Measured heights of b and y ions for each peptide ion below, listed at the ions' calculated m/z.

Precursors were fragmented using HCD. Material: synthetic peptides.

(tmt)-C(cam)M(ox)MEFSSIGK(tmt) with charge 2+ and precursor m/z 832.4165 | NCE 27
376.276 50 y1
390.201 72 b1
433.297 100 y2
537.236 15 b2
546.381 31 y3
633.413 37 y4
668.277 10 b3
720.445 54 y5
797.319 35 b4
867.514 58 y6
944.388 17 b5
996.556 21 y7
1031.420 8 b6
1118.452 10 b7
1127.597 12 y8
1231.536 12 b8
1274.632 8 y9

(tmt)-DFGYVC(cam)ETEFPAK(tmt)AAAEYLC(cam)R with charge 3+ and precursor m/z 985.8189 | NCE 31
175.119 33 y1
345.197 33 b1
611.297 33 y4
712.350 33 b4
739.903 100 y11(2+)
811.419 67 b5
813.437 67 y12(2+)
928.482 33 y14(2+)
971.449 33 b6
1002.003 33 b13(2+)
1073.040 33 b15(2+)
1173.080 33 b17(2+)
1306.130 33 y20(2+)
1330.582 33 b9
1478.799 33 y11

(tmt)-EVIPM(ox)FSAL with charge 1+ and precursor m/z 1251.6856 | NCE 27
359.213 6 b1
458.281 21 b2
571.365 100 b3
668.418 2 b4
681.328 36 y6
794.412 4 y7
815.453 5 b5
962.522 7 b6
1049.554 5 b7
1120.591 7 b8